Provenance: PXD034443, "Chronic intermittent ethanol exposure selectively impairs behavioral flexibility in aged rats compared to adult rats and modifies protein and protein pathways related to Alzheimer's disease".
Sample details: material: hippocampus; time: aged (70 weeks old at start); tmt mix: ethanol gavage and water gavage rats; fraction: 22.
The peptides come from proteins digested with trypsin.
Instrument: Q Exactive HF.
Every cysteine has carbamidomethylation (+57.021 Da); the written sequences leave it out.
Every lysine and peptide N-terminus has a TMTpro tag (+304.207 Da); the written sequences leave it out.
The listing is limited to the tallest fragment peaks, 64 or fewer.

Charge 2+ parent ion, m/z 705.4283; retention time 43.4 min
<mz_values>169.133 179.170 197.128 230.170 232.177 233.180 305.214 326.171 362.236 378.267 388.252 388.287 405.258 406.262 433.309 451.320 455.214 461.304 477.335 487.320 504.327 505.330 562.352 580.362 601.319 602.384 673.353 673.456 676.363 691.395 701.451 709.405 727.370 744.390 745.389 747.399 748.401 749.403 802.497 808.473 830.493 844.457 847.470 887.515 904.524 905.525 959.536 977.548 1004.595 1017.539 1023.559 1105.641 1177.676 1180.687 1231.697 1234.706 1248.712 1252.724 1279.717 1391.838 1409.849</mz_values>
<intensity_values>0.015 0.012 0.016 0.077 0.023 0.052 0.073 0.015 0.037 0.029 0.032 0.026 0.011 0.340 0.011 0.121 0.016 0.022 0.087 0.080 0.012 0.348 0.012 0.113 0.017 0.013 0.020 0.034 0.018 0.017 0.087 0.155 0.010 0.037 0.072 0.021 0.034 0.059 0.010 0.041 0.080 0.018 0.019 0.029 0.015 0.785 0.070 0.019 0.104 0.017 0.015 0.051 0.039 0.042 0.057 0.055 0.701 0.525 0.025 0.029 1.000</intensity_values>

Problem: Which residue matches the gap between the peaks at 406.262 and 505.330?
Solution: It works out to 99.068, which fits valine (V) (residue mass 99.068).

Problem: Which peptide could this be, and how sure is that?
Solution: TVPVEEK, very high, 99%

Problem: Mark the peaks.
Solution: 169.133 internal VP-CO, 197.128 internal VP, 305.214 tag ion, 326.171 internal PVE, 378.267 a1, 406.262 b1, 433.309 y1-H2O, 451.320 y1, 455.214 internal PVEE, 477.335 a2, 487.320 b2-H2O, 505.330 b2, 562.352 y2-H2O, 580.362 y2, 602.384 b3, 673.456 a4, 691.395 y3-H2O, 701.451 b4, 709.405 y3, 802.497 a5, 808.473 y4, 830.493 b5, 887.515 y5-H2O, 905.525 y5, 959.536 b6, 1004.595 y6, 1409.849 prec

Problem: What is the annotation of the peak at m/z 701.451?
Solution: Peak at m/z 701.451, assigned b4: the first 4 residues (TVPV), charge 1+.

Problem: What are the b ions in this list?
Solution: b1, b2, b3, b4, b5 and b6.

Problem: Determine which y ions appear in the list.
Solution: y1, y2, y3, y4, y5 and y6.

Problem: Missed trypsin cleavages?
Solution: No missed sites.